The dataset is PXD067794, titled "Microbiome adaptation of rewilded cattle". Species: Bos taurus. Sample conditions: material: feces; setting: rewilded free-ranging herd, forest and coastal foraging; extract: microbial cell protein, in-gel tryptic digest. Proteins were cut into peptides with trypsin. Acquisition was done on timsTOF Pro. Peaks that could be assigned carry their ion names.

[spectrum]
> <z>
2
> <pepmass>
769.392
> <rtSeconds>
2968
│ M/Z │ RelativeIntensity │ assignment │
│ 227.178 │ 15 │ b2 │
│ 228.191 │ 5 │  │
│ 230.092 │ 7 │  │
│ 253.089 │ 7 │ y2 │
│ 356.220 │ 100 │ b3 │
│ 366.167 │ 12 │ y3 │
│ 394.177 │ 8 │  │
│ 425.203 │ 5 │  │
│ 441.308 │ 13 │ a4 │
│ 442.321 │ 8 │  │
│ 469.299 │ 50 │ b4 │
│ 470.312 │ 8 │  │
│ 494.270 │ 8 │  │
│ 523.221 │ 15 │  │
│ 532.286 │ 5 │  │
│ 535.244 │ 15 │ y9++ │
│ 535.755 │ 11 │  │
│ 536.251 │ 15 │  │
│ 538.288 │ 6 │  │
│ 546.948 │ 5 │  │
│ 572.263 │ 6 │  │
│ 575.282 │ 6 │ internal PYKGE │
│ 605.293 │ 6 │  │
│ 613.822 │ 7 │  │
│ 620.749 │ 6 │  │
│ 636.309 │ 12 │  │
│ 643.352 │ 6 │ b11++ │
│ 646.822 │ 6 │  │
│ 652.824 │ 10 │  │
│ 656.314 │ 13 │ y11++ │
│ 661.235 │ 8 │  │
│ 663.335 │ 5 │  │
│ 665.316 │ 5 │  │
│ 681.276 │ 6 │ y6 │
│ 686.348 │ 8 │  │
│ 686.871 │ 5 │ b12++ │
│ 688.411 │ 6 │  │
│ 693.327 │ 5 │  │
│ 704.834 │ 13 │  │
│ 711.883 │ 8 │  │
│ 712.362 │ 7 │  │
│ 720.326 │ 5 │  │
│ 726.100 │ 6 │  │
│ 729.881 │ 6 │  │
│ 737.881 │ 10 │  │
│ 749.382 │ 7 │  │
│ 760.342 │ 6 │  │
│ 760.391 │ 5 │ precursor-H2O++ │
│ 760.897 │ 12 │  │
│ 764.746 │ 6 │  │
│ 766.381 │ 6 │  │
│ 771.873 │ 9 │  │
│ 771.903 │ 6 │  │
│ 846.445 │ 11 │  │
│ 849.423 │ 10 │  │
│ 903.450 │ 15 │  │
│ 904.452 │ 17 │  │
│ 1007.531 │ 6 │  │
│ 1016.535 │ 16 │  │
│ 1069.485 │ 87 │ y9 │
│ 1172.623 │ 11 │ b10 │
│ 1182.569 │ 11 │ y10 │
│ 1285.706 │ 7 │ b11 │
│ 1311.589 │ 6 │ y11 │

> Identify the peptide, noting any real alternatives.
ILEIPYKGEELSM(+15.99) (confidence 99%)

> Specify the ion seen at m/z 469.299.
The peak at m/z 469.299 is assigned to b4, which represents the first 4 residues (ILEI), charge 1+.

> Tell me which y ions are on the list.
y2, y3, y6, y9, y10 and y11.